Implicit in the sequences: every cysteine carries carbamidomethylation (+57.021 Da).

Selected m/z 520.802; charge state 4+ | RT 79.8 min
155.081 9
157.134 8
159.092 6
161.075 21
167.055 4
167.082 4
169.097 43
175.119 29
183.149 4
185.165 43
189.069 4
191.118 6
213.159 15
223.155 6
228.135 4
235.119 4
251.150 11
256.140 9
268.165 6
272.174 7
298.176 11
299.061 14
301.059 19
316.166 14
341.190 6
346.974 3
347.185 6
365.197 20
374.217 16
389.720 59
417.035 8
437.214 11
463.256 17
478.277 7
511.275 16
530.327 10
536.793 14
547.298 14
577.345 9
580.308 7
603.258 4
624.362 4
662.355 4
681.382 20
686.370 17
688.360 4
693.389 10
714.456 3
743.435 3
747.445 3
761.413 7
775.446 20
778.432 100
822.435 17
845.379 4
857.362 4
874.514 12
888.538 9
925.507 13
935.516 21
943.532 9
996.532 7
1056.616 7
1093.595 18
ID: VLNIHPSLLPAFPGLHAQR
ID confidence: 99%
Also possible: none in contention
PTMs: none
Chemical formula: C97H154N28O23
Monoisotopic mass: 2079.1742 Da
Matched intensity: 66%
Backbone bonds with an ion: 12 of 18
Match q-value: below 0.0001
Protein match: Phosphoribosylglycinamide formyltransferase (purN, Q1D8V6)
Location: 109-127
Taxon: Myxococcus xanthus
Order taken from the database: V1-L2, N3-H5, P6-L8, A17-Q18
Identified fragments:
  175.119 y1
  374.217 y3
  511.275 y4
  256.140 y4++
  624.362 y5
  681.382 y6
  341.190 y6++
  778.432 y7
  389.720 y7++
  925.507 y8
  463.256 y8++
  996.532 y9
  1093.595 y10
  547.298 y10++
  365.197 y10+++
  213.159 b2
  577.345 b5
  874.514 b8
  761.413 y7-NH3
  743.435 b7-H2O
  185.165 a2
  155.081 internal PG
  169.097 internal PA
  223.155 internal IH-CO
  228.135 internal LN
  235.119 internal HP
  251.150 internal IH
  268.165 internal PGL
  298.176 internal PSL
  316.166 internal PAF
  478.277 internal LNIH

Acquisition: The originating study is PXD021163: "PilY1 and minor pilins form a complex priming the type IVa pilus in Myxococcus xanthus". This one is from Myxococcus xanthus DK 1622. Conditions of this sample: strain: DK1622 derivative. Digestion protease: trypsin. Instrument = Q Exactive.